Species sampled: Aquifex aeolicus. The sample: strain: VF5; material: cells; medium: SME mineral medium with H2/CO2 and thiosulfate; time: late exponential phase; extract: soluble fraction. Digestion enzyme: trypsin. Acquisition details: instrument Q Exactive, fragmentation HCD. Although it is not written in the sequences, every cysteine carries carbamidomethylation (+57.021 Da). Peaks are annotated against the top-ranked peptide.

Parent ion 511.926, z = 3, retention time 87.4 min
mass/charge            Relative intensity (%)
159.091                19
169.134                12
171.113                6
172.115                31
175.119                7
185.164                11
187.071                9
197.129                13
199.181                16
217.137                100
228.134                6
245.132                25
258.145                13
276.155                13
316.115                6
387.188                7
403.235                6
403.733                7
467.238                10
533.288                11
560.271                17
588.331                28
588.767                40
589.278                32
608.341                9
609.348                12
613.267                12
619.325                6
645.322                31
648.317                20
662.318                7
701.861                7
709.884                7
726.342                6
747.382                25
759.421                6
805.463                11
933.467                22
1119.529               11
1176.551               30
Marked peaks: y2+ = 276.155 | y4+ = 533.288 | y5+ = 648.317 | y6+ = 747.382 | y7+ = 933.467 | y7++ = 467.238 | y9+ = 1119.529 | y9++ = 560.271 | y10+ = 1176.551 | y11++ = 645.322 | y12++ = 701.861 | b2+ = 245.132 | y2-H2O+ = 258.145 | y3-H2O+ = 387.188 | a2+ = 217.137 | int IG = 171.113 | int GE = 187.071 | int IGG = 228.134 | imm(W) = 159.091
Best candidate: MLIGGEWVDKEEK
Assignment confidence: very strong, 99%
PTMs: none | Share of listed intensity explained: 57% | Bond coverage: 9 of 12 | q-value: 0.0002 | Organism: Aquifex aeolicus | Stretches of unproven order: G5-E6, K10-E11, E12-K13